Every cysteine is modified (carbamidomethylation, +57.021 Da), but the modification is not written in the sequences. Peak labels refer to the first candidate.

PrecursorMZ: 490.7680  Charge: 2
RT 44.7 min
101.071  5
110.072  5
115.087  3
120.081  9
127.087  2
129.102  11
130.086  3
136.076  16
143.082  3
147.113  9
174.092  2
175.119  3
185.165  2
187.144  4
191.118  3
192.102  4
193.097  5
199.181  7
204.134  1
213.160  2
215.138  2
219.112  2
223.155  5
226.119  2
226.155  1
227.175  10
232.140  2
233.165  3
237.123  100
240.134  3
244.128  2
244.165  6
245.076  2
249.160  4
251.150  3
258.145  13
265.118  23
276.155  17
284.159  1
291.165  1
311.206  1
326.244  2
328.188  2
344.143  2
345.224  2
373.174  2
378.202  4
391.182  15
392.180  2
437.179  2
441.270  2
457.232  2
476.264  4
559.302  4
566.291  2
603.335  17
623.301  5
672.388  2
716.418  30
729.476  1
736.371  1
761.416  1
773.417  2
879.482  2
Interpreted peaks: 147.113 = y1 +K; 276.155 = y2 +E; 391.182 = y3 +D; 603.335 = y5 +LV; 716.418 = y6 +L; 879.482 = y7 +Y; 265.118 = b2 +TY; 378.202 = b3 +L; 129.102 = y1-H2O; 130.086 = y1-NH3; 258.145 = y2-H2O; 373.174 = y3-H2O; 237.123 = a2; 185.165 = int. LV-CO; 199.181 = int. LL-CO; 213.160 = int. LV; 227.175 = int. LL; 245.076 = int. DE; 326.244 = int. LLV; 328.188 = int. LVD; 344.143 = int. VDE; 441.270 = int. LLVD; 457.232 = int. LVDE; 136.076 = Imm-Y
Candidate sequences:
#1 TYLLVDEK [confident]
Modifications: none; Mass error: -1.2 ppm; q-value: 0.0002; From protein: Exportin-4 (Xpo4, Q9ESJ0); Location: 648-655; Taxon: Mus musculus; Neutral mass: 979.521 Da

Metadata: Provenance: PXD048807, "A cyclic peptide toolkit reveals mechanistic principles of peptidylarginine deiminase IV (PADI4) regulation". This sample is of Mus musculus origin. Conditions of this sample: strain: E14 mouse embryonic stem cells; material: cell lysate; genotype: stable expression of human PADI4; extract: cyclic peptide pull-down. Digest: trypsin. Fragmentation: HCD; instrument: Q Exactive.